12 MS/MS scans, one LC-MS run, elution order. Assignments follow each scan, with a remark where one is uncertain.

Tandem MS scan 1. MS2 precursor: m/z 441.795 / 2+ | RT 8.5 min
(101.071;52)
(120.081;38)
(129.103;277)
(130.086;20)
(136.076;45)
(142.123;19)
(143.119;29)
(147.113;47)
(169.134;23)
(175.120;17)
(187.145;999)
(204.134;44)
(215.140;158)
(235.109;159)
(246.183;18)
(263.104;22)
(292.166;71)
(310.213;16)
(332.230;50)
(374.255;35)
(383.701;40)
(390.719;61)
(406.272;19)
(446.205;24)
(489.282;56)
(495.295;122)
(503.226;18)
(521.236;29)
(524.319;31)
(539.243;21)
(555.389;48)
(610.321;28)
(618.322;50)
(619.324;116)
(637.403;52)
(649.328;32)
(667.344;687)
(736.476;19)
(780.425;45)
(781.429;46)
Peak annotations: [(147.113, "y1"), (246.183, "y2"), (555.389, "y5"), (406.272, "y8 2+"), (524.319, "b6"), (637.403, "b7"), (736.476, "b8"), (129.103, "y1-H2O"), (130.086, "y1-NH3"), (101.071, "a2")]
Match: AGAKPVIVK
Confidence: good
Likely interfering peptide: TLGDYKGK/2 at m/z 441.24, with y2 204.134, b2 215.140, y3 332.230, y4 495.295, y5 610.321, y6 667.344, y7 780.425

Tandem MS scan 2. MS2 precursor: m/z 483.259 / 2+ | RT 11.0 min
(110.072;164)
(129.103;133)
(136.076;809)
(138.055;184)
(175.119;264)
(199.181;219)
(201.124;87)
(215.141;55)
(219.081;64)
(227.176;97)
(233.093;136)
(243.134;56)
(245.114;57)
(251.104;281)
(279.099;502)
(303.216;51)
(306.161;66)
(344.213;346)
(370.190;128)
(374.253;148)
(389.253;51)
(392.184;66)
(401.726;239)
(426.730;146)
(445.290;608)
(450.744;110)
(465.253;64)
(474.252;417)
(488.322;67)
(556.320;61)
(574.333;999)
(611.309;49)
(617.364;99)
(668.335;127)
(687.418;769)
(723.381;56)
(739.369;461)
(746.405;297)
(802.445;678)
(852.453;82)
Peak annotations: [(175.119, "y1"), (303.216, "y2"), (374.253, "y3"), (445.290, "y4"), (574.333, "y5"), (687.418, "y6"), (344.213, "y6 2+"), (802.445, "y7"), (401.726, "y7 2+"), (279.099, "b2"), (392.184, "b3"), (556.320, "y5-H2O"), (251.104, "a2"), (474.252, "p-H2O 2+"), (215.141, "internal-IE-CO"), (243.134, "internal-IE"), (136.076, "imm(Y)")]
Match: YDIEAAKR
Confidence: firm

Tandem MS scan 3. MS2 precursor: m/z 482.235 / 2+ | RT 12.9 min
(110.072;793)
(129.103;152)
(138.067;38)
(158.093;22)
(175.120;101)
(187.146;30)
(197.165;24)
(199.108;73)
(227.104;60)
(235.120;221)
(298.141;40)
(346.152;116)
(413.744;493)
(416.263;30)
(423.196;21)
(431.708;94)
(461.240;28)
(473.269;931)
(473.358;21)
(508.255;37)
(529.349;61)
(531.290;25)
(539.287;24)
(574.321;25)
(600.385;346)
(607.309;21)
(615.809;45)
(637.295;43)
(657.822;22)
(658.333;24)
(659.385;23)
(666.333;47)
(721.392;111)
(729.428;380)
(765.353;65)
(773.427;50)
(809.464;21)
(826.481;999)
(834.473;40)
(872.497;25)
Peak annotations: [(175.120, "y1"), (508.255, "y4"), (637.295, "y5"), (765.353, "y6"), (431.708, "y7 2+"), (199.108, "b2"), (158.093, "y1-NH3"), (423.196, "y7-NH3 2+")]
Match: TPQEAFDR
Confidence: good
Likely interfering peptide: KIFLGQEK/2 at m/z 481.79, with y4 461.240, y5 574.321, y6 721.392, y7 834.473

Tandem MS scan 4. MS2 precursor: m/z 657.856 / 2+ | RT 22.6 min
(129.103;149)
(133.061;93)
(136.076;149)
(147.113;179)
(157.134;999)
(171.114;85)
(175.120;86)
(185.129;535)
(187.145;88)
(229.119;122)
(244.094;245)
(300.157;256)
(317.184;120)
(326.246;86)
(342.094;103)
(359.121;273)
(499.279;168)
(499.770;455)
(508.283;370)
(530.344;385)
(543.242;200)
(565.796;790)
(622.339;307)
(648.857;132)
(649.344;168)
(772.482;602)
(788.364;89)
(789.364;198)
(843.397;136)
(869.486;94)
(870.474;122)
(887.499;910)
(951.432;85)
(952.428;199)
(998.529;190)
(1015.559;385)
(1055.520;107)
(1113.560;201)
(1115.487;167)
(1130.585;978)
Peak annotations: [(147.113, "y1"), (530.344, "y4"), (887.499, "y7"), (1015.559, "y8"), (508.283, "y8 2+"), (1130.585, "y9"), (565.796, "y9 2+"), (622.339, "y10 2+"), (185.129, "b2"), (300.157, "b3"), (543.242, "b5"), (1055.520, "b9"), (129.103, "y1-H2O"), (869.486, "y7-H2O"), (870.474, "y7-NH3"), (998.529, "y8-NH3"), (499.279, "y8-H2O 2+"), (499.770, "y8-NH3 2+"), (1113.560, "y9-NH3"), (157.134, "a2"), (648.857, "p-H2O 2+"), (649.344, "p-NH3 2+"), (229.119, "internal-LD"), (244.094, "internal-DQ"), (359.121, "internal-DQD")]
Match: ALDQDIENRLK
Confidence: firm

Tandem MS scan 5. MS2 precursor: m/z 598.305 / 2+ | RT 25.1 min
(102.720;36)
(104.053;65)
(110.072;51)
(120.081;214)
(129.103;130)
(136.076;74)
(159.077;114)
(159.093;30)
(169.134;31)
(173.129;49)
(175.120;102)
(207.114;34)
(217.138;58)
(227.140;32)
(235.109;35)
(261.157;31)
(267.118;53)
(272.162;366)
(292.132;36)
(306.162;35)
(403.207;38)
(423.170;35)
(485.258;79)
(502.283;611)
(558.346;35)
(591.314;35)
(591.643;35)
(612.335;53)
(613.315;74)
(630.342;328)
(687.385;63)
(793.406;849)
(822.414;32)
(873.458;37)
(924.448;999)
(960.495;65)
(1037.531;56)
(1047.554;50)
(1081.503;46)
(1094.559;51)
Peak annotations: [(175.120, "y1"), (306.162, "y2"), (502.283, "y4"), (630.342, "y5"), (793.406, "y6"), (924.448, "y7"), (1037.531, "y8"), (1094.559, "y9"), (159.077, "b2"), (272.162, "b3"), (403.207, "b4"), (485.258, "y4-NH3"), (613.315, "y5-NH3"), (292.132, "internal-YQ"), (423.170, "internal-MYQ"), (104.053, "imm(M)"), (136.076, "imm(Y)")]
Match: TGIMYQPVMR
Confidence: firm

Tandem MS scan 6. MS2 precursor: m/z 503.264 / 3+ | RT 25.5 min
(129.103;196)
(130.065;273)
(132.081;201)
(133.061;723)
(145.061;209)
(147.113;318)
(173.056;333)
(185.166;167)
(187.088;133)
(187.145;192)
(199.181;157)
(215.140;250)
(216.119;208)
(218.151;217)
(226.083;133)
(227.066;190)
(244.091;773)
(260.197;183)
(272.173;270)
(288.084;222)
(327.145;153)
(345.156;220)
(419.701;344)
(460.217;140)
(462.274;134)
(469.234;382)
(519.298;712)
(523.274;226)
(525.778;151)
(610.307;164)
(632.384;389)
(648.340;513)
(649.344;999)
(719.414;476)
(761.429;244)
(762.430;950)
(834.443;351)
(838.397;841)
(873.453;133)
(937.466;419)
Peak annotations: [(272.173, "y2"), (523.274, "y5"), (610.307, "y6"), (838.397, "y9"), (419.701, "y9 2+"), (937.466, "y10"), (469.234, "y10 2+"), (525.778, "y11 2+"), (345.156, "b3"), (327.145, "b3-H2O")]
Match: GWTLIVGGNSGGHPR
Confidence: firm

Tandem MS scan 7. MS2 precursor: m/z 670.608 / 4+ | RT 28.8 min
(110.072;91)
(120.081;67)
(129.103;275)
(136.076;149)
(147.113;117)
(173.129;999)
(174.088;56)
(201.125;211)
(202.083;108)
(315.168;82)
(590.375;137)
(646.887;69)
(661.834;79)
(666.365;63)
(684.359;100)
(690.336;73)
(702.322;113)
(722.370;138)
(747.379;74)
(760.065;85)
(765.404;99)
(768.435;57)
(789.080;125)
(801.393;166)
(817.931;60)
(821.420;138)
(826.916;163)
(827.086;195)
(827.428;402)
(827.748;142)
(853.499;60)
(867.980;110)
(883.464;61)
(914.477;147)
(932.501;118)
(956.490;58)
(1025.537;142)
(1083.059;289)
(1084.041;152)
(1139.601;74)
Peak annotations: [(147.113, "y1"), (590.375, "y5"), (666.365, "y12 2+"), (826.916, "y15 2+"), (883.464, "y16 2+"), (702.322, "b6"), (801.393, "b7"), (914.477, "b8"), (129.103, "y1-H2O"), (817.931, "y15-H2O 2+"), (110.072, "imm(H)"), (120.081, "imm(F)"), (136.076, "imm(Y)")]
Match: FRPGDEVIIPSHTFTASAYPFAKK
Confidence: good

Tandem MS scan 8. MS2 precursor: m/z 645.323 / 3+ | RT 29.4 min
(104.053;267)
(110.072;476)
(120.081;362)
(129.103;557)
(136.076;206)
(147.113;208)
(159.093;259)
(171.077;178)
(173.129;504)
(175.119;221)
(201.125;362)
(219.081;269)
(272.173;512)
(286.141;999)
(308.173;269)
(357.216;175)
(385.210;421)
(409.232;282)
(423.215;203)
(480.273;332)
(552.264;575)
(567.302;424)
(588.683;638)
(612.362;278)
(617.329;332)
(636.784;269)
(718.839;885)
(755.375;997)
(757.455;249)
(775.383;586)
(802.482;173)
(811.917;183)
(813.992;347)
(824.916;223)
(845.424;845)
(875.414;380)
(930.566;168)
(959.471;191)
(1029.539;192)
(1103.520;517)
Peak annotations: [(175.119, "y1"), (272.173, "y2"), (409.232, "y3"), (480.273, "y4"), (617.329, "y5"), (845.424, "y7"), (423.215, "y7 2+"), (959.471, "y8"), (1103.520, "y10"), (552.264, "y10 2+"), (718.839, "y12 2+"), (775.383, "y13 2+"), (824.916, "y14 2+"), (286.141, "b3"), (385.210, "b4"), (357.216, "a4"), (104.053, "imm(M)"), (110.072, "imm(H)"), (120.081, "imm(F)"), (159.093, "imm(W)")]
Match: ADVVLFWGSNPMHAHPR
Confidence: firm

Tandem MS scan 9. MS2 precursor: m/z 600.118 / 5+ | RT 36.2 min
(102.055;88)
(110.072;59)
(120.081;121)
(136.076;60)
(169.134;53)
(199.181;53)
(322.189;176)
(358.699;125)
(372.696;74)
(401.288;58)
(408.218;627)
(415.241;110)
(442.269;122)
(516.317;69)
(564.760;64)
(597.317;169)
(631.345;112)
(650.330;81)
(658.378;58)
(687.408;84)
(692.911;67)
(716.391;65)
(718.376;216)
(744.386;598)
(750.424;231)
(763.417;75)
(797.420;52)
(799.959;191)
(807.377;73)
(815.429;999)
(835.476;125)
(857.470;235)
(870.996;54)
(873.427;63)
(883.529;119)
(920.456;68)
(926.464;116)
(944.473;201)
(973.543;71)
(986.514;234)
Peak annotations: [(692.911, "y12 2+"), (750.424, "y13 2+"), (799.959, "y14 2+"), (835.476, "y15 2+"), (870.996, "y16 2+"), (564.760, "b11 2+"), (110.072, "imm(H)"), (120.081, "imm(F)")]
Match: WLGKGNNDAGDQAAVDALRLSFNSLHVK
Confidence: good
Likely interfering peptide: AIHFQFIEPSDDLLR/3 at m/z 600.99, with b3 322.189, y3 401.288, y4 516.317, b5 597.317, y5 631.345, y6 718.376, b6 744.386, y7 815.429, b7 857.470, y8 944.473, b8 986.514

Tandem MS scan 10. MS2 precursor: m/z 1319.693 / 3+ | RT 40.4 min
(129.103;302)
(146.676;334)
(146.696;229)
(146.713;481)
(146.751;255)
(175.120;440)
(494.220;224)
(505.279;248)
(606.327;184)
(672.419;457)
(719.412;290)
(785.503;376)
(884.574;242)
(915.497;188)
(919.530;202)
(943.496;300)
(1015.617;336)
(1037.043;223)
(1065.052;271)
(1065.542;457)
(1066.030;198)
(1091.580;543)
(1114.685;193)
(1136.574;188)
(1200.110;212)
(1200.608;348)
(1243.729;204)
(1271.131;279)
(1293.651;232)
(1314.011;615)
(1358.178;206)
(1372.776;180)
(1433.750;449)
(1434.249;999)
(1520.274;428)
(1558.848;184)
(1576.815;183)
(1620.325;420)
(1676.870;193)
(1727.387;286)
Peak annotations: [(175.120, "y1"), (672.419, "y6"), (785.503, "y7"), (884.574, "y8"), (1015.617, "y9"), (1114.685, "y10"), (1243.729, "y11"), (1372.776, "y12"), (1558.848, "y13"), (1433.750, "y28 2+"), (505.279, "b4"), (606.327, "b5"), (719.412, "b6"), (919.530, "b8"), (1091.580, "b10"), (943.496, "b19 2+"), (1065.052, "b22 2+"), (1200.110, "b25 2+"), (1314.011, "p-NH3 3+"), (1200.608, "b25 2+ isotope"), (1434.249, "y28 2+ isotope")]
Match: KYNVTLSLGDGLRPGAGADAGDAAQWEEVMVLGQLAKR
Confidence: good

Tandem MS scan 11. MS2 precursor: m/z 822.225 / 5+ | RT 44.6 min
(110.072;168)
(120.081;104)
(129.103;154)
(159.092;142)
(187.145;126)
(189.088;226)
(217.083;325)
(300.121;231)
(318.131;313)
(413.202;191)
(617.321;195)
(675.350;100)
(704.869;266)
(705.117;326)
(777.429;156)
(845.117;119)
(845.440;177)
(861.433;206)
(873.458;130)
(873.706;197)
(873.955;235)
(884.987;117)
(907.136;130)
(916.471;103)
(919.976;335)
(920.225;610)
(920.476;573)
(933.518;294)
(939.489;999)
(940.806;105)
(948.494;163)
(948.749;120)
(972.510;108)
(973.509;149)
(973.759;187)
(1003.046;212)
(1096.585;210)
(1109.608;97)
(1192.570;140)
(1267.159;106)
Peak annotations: [(777.429, "y7"), (933.518, "y9"), (1096.585, "y10"), (617.321, "y11 2+"), (884.987, "y16 2+"), (1003.046, "y18 2+"), (1109.608, "y20 2+"), (1267.159, "y23 2+"), (845.117, "y23 3+"), (907.136, "y24 3+"), (939.489, "y25 3+"), (972.510, "y26 3+"), (217.083, "b2"), (318.131, "b3"), (1192.570, "b10"), (300.121, "b3-H2O"), (413.202, "b4-H2O"), (189.088, "a2"), (110.072, "imm(H)"), (120.081, "imm(F)"), (159.092, "imm(W)")]
Match: SETIWFDGKQVPWDEANVHVLTHALHYGVGVFEGIR
Confidence: good

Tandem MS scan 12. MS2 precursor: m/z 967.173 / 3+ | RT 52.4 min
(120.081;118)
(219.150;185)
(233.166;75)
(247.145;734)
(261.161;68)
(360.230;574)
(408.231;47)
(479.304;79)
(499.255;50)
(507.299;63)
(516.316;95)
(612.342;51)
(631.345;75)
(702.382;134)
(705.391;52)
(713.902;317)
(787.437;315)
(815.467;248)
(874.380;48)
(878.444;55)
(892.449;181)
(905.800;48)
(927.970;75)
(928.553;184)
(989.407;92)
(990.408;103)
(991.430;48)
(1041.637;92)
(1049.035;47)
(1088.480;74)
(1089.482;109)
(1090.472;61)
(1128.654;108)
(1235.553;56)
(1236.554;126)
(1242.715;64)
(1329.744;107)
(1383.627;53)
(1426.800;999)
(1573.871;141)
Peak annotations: [(878.444, "y7"), (892.449, "y16 2+"), (927.970, "y17 2+"), (1049.035, "y19 2+"), (120.081, "imm(F)")]
Match: LAPFGAFVEIAPGVDGMVHISELTWSR
Confidence: tentative
Likely interfering peptide: VFIFPSNSLILADLVER/2 at m/z 967.05, with b2 247.145, b3 360.230, b4 507.299, y4 516.316, y5 631.345, y6 702.382, y7 815.467, y9 1041.637, y12 1329.744, y13 1426.800

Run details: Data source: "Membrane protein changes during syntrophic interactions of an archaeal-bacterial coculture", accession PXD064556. The study covers Nitratidesulfovibrio vulgaris str. Hildenborough and Methanococcus maripaludis S2. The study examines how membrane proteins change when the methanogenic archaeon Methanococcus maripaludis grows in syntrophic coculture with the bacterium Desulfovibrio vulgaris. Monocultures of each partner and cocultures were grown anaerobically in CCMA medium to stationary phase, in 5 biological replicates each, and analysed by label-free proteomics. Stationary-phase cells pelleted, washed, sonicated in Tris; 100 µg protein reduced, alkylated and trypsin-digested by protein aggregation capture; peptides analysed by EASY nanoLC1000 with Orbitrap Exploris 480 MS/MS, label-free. Digested with trypsin. Acquired on Orbitrap Exploris 480 with HCD.